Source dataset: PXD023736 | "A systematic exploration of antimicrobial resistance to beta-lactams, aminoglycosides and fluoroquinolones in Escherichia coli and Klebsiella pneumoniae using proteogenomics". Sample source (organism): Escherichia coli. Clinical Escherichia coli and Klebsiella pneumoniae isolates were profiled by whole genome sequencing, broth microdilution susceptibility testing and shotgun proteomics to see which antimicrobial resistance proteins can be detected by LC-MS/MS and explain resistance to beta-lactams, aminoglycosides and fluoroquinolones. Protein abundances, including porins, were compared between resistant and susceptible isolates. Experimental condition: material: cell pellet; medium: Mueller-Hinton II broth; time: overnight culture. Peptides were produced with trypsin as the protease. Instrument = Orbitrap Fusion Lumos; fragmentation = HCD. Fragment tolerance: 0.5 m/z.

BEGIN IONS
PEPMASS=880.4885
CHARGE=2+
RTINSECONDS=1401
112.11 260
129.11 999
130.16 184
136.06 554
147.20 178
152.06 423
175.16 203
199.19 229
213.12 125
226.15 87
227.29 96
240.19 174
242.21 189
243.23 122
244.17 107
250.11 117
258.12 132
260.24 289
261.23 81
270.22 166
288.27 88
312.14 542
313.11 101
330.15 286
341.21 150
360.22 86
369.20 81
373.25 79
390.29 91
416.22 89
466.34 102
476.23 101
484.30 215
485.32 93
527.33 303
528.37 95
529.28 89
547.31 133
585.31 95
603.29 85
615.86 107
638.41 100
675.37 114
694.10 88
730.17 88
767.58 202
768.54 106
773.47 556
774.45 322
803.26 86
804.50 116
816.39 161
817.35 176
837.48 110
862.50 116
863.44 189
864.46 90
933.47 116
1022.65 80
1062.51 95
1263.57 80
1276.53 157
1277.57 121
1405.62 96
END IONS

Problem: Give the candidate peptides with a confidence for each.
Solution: LLKETLEEEKATDIK
P(correct): 99%

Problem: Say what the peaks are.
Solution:
y1-18: 129.11
y1: 147.20
a2: 199.19
b2: 227.29
y2-18: 242.21
y2: 260.24
b4-18: 466.34
y4: 476.23
b4: 484.30
b4 M+1: 485.32
y5: 547.31
b5: 585.31
y6: 675.37
y13^2+: 767.58
y7: 804.50
y8: 933.47
y9: 1062.51
y11: 1276.53
y11 M+1: 1277.57
y12: 1405.62